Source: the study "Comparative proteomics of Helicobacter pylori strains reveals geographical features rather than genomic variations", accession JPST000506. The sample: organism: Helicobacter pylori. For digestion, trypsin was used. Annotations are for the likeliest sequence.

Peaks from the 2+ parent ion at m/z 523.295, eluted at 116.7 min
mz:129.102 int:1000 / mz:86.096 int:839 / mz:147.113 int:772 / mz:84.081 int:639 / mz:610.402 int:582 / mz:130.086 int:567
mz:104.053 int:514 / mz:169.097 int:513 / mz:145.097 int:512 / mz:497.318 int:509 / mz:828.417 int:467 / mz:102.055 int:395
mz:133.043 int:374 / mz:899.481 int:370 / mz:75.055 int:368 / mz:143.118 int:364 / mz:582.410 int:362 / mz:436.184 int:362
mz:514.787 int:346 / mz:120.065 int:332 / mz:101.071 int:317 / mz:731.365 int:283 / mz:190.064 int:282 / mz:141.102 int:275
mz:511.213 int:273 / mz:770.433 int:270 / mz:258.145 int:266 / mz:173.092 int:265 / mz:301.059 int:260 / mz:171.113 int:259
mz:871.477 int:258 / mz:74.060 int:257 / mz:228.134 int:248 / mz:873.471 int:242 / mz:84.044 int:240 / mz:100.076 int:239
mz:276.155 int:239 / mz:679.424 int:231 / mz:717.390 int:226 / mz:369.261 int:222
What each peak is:
* 147.113 = y1
* 276.155 = y2
* 436.184 = y3
* 369.261 = b3
* 497.318 = b4
* 610.402 = b5
* 770.433 = b6
* 899.481 = b7
* 129.102 = y1-18
* 130.086 = y1-17
* 258.145 = y2-18
* 871.477 = y7-18
* 582.410 = a5
* 514.787 = p-17^2+
* 84.044 = immonium E-18
* 84.081 = immonium K-17
* 86.096 = immonium L/I
* 101.071 = immonium Q
* 102.055 = immonium E
* 133.043 = immonium C(cam)
Proposed peptides:
1. RVIQLC(cam)EK: firm, 98%
Elemental formula: C44H80N14O13S; Monoisotopic mass: 1044.5750 Da; Intensity explained: 58%; Observed mass: 1044.575 Da; Order not fixed by the main ion series: R1-I3